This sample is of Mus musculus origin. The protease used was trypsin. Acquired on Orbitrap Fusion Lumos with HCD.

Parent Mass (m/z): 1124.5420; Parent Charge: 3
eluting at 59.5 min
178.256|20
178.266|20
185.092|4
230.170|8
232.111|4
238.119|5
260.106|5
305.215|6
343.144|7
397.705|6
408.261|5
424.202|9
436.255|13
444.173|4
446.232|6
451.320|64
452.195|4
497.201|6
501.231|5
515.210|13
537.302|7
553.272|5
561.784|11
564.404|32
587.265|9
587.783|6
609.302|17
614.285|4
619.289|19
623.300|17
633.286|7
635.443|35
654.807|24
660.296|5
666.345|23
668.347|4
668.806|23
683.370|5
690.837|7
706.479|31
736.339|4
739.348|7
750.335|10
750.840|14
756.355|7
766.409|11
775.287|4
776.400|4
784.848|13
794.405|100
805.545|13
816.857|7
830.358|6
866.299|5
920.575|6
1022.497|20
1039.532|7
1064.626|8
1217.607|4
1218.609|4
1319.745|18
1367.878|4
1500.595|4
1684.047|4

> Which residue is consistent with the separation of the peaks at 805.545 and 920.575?
Observed 115.030, residue mass 115.027, matched to aspartate (D).

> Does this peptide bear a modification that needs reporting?
Yes, the peptide bears a TMTpro tag on the N-terminus, oxidation on M7, carbamidomethylation on C8, carbamidomethylation on C11 and a TMTpro tag on K25.

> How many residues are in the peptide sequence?
A total of 25 residues.

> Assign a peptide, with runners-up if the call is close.
[+304.2071]-MTEQPMM[+15.9949]C[+57.0215]AYC[+57.0215]VTEPSAGSDVAAIK[+304.2071] - almost certain, 98%

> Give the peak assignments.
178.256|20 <unknown>
178.266|20 <unknown>
185.092|4 <int PS>
230.170|8 <unknown>
232.111|4 <int C[+57.0215]V-CO>
238.119|5 <unknown>
260.106|5 <int C[+57.0215]V>
305.215|6 <cleaved tag>
343.144|7 <unknown>
397.705|6 <unknown>
408.261|5 <a1>
424.202|9 <unknown>
436.255|13 <b1>
444.173|4 <unknown>
446.232|6 <unknown>
451.320|64 <y1>
452.195|4 <unknown>
497.201|6 <unknown>
501.231|5 <unknown>
515.210|13 <int PSAGSD>
537.302|7 <b2>
553.272|5 <unknown>
561.784|11 <unknown>
564.404|32 <y2>
587.265|9 <unknown>
587.783|6 <unknown>
609.302|17 <unknown>
614.285|4 <unknown>
619.289|19 <unknown>
623.300|17 <unknown>
633.286|7 <unknown>
635.443|35 <y3>
654.807|24 <unknown>
660.296|5 <unknown>
666.345|23 <b3>
668.347|4 <unknown>
668.806|23 <unknown>
683.370|5 <unknown>
690.837|7 <unknown>
706.479|31 <y4>
736.339|4 <unknown>
739.348|7 <unknown>
750.335|10 <unknown>
750.840|14 <unknown>
756.355|7 <unknown>
766.409|11 <a4>
775.287|4 <unknown>
776.400|4 <b4-H2O>
784.848|13 <unknown>
794.405|100 <b4>
805.545|13 <y5>
816.857|7 <unknown>
830.358|6 <unknown>
866.299|5 <unknown>
920.575|6 <y6>
1022.497|20 <b6>
1039.532|7 <unknown>
1064.626|8 <y8>
1217.607|4 <unknown>
1218.609|4 <unknown>
1319.745|18 <y11>
1367.878|4 <unknown>
1500.595|4 <unknown>
1684.047|4 <unknown>

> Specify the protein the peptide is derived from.
Medium-chain specific acyl-CoA dehydrogenase, mitochondrial (Acadm, P45952), residues 149 to 173.

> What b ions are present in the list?
b1, b2, b3, b4 and b6.